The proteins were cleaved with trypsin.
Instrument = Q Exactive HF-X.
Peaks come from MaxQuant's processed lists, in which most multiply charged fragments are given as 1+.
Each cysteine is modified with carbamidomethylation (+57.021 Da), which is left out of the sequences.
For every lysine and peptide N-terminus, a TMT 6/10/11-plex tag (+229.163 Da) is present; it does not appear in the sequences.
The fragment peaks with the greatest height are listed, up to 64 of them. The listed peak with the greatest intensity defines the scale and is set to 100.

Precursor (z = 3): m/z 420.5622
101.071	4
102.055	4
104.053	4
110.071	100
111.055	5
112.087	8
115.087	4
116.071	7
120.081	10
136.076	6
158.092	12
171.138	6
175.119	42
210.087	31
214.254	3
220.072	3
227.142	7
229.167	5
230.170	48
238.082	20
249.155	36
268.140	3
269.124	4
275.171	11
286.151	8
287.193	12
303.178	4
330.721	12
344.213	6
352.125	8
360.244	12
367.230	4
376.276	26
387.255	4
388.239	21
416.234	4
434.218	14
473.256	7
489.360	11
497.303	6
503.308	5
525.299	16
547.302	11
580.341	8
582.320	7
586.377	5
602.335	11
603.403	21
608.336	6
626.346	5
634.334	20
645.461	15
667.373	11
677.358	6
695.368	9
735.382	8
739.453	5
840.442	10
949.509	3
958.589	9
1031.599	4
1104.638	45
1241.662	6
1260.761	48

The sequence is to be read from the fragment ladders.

A precursor at m/z 420.5622 with charge 3+ means a neutral mass of 1258.665 Da.

y ions in order from the C-terminus, measured from water plus a proton (19.018):
y1 175.119: +156.101 = R
y2 303.178: +128.059 = Q
y3 434.218: +131.040 = M
y4 547.302: +113.084 = L/I
y5 634.334: +87.032 = S
y6 735.382: +101.048 = T
What is left from the last y ion to MH+: 524.29 = unidentified residues

The b series is read from the N-terminus and starts from a proton (1.007):
b1 287.193: +286.186 = G with the terminal +229.16
b2 388.239: +101.046 = T
b3 525.299: +137.060 = H
b4 626.346: +101.047 = T

Result: GTHTSLMQR, 1258.665 Da (calculated). The masses do not tell L from I, so that choice is not read from the ladders.

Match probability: 0.99
Interpreted peaks:
175.119	y1 +R
303.178	y2 +Q
434.218	y3 +M
547.302	y4 +L
634.334	y5 +S
735.382	y6 +T
287.193	b1 +G
388.239	b2 +T
525.299	b3 +H
626.346	b4 +T
158.092	y1-NH3
286.151	y2-NH3
608.336	b4-H2O
695.368	b5-H2O
360.244	a2
497.303	a3
101.071	Imm-Q
104.053	Imm-M
110.071	Imm-H
112.087	Imm-R-NH3
230.170	cleaved tag